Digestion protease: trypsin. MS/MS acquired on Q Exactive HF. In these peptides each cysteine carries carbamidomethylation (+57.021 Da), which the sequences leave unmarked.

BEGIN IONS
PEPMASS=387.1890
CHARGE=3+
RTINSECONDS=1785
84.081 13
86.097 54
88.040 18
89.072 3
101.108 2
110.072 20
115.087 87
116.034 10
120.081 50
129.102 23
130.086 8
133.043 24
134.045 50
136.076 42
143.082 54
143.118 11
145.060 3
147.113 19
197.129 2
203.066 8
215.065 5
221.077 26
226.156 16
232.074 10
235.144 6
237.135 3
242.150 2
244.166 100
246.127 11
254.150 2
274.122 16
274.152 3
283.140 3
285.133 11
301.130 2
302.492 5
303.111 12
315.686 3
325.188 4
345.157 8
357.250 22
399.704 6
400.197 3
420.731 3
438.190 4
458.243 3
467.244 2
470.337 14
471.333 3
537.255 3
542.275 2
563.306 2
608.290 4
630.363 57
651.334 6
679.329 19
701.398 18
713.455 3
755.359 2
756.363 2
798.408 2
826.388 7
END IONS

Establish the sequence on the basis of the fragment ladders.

The precursor is at m/z 387.1890, its charge is 3+, and its neutral mass is 1158.545 Da.

y ions read from the C-terminal end; the starting point is water plus a proton (19.018):
y1 134.045: +115.027 = D
y2 221.077: +87.032 = S
y ion 755.359: +534.282 = a gap of unknown composition
MH+ minus the last y ion: 404.19 = a gap of unknown composition

b ladder, starting at 1.007 for a proton, read from the N-terminus:
b2 143.082: +142.075 = perhaps A + A
b3 242.150: +99.068 = V
b5 542.275: +300.125 = perhaps H + Y, or N + W (order unknown)
b6 679.329: +137.054 = H
b7 826.388: +147.059 = F
From the final b ion to the full peptide (MH+, water subtracted): 315.15 = a gap of unknown composition

The complement of y 755.359 lies 163.05 from b 242.150: Y
The complement of y 755.359 lies 137.07 from b 542.275: H
The complement of y 221.077 lies 113.09 from b 826.388: L/I

From these steps alone: [142.075]VYHHFLSD. Read L as L or I.

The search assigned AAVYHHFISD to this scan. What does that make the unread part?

Gap 142.075 -> AA (142.074)
Total: 1158.546 Da calculated, 1158.545 Da from the precursor.

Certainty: firm
Labelled peaks: L/I immonium (86.097), D immonium (88.040), H immonium (110.072), a2 (115.087), y1-H2O (116.034), F immonium (120.081), y1 (134.045), Y immonium (136.076), b2 (143.082), y2-H2O (203.066), y2 (221.077), b3 (242.150), internal HF (285.133), internal YH (301.130), internal VYH (400.197), internal YHH (438.190), internal VYHH (537.255), b5 (542.275), a6 (651.334), b6 (679.329), y6 (755.359), a7 (798.408), b7 (826.388)